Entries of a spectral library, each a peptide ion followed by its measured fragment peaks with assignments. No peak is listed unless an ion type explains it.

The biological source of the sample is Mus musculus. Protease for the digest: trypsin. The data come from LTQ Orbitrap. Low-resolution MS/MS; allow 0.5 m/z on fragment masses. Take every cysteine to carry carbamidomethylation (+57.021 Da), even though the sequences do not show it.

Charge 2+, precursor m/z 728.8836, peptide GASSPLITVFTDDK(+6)
<pre>
268.2	8.0 "y2"
285.1	8.2 "b4-18"
303.2	6.7 "b4"
383.2	11.7 "y3"
484.3	22.3 "y4"
495.0	5.7 "b6-18"
577.8	31.3 "y10^2+"
608.2	10.1 "b7-18"
613.2	6.5 "y5-18"
621.6	23.5 "y11^2+"
626.1	21.4 "b7"
627.2	6.0 "b7 isotope"
631.2	48.1 "y5"
632.3	13.1 "y5 isotope"
664.7	20.2 "y12^2+"
709.4	8.2 "b8-18"
719.9	65.8 "precursor-18^2+"
826.2	13.0 "b9"
831.3	85.7 "y7"
832.4	23.4 "y7 isotope"
944.5	20.1 "y8"
1154.5	100.0 "y10"
1155.6	61.6 "y10 isotope"
1171.4	5.5 "b12-18"
</pre>
Probability correct: 0.99